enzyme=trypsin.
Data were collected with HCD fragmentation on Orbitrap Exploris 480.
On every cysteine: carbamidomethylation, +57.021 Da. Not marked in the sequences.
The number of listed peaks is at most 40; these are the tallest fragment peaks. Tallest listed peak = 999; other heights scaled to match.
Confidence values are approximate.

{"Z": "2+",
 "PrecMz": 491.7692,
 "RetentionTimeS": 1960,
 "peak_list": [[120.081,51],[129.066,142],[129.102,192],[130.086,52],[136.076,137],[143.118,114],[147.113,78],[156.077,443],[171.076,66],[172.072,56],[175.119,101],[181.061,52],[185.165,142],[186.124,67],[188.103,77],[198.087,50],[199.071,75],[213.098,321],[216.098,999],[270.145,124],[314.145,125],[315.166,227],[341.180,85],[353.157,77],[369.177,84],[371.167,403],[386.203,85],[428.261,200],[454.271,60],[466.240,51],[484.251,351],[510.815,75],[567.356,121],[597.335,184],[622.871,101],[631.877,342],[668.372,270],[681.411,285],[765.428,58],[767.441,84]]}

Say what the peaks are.
156.08: y1 +H
213.10: y2 +G
314.15: y3 +T
371.17: y4 +G
484.25: y5 +I
597.34: y6 +I
668.37: y7 +A
767.44: y8 +V
216.10: b2 +TN
315.17: b3 +V
386.20: b4 +A
353.16: y4-H2O
466.24: y5-H2O
198.09: b2-H2O
199.07: b2-NH3
369.18: b4-NH3
188.10: a2

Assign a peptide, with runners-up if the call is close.
TNVAIIGTGH
ID confidence: 0.99
Lower-ranked matches: n/a

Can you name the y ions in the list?
y1, y2, y3, y4, y5, y6, y7 and y8.